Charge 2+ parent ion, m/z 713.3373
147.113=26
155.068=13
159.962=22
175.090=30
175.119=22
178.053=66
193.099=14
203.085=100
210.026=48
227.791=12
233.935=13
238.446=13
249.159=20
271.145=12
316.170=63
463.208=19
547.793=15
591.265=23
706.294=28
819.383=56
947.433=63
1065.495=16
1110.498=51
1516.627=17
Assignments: y1 175.119, y3 463.208, y4 591.265, y5 706.294, y6 819.383, y7 947.433, y8 1110.498, b2 203.085, b3 316.170, a2 175.090
Candidates, best first:
  MALYQLDQQC(+57.02)R: 0.99
Mods: carbamidomethylation on C10; Calculated monoisotopic mass: 1424.6541 Da; Precursor mass error: +4.2 ppm; Explained intensity: 60%; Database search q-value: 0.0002; Protein: A disintegrin and metalloproteinase with thrombospondin motifs 8 (ADAMTS8, Q9UP79); Location: 443-453; Neutral mass: 1424.660 Da; Stretches of unproven order: M1-A2, Q9-C10

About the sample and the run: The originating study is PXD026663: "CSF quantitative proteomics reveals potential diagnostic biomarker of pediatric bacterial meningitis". Derived from Homo sapiens. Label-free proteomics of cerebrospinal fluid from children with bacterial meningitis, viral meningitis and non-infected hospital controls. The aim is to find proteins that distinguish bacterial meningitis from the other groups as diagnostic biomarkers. Experimental condition: material: cerebrospinal fluid. The peptides come from proteins digested with trypsin. The measurements were made on Q Exactive. The peak lists were processed by MaxQuant, which moves fragments of known charge to their 1+ m/z.